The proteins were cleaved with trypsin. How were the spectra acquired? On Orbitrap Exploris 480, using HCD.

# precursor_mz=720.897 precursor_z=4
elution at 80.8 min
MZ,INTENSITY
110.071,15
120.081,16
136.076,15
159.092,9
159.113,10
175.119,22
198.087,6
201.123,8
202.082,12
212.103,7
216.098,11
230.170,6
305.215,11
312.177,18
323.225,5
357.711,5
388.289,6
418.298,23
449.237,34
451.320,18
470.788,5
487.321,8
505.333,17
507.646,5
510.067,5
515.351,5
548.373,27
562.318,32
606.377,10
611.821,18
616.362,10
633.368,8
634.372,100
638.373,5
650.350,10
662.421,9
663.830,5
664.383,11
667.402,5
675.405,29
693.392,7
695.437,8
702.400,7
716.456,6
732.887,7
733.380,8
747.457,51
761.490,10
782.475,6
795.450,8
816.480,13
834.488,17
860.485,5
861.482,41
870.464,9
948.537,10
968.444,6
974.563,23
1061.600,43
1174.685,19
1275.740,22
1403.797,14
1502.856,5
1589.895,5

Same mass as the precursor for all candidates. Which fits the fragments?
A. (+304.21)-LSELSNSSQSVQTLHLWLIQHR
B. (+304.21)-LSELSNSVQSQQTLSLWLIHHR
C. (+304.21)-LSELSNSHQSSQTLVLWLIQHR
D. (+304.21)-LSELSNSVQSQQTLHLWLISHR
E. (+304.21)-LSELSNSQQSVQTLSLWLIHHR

(E)
Count the b and y ions that match: 8 for A, 19 for B, 8 for C, 14 for D and 22 for E.

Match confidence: almost certain, 99%
Explained peaks:
mz,ion
175.12,y1
312.18,y2
449.24,y3
562.32,y4
675.41,y5
861.48,y6
974.56,y7
1061.60,y8
1174.69,y9
1275.74,y10
638.37,y10 2+
1403.80,y11
702.40,y11 2+
1502.86,y12
1589.90,y13
795.45,y13 2+
418.30,b1
505.33,b2
634.37,b3
747.46,b4
834.49,b5
948.54,b6
693.39,y11-H2O 2+
487.32,b2-H2O
616.36,b3-H2O
816.48,b5-H2O
606.38,a3
198.09,internal SQ-H2O
201.12,internal LS
202.08,internal SN
216.10,internal SQ
110.07,immonium H
159.09,immonium W
305.22,cleaved tag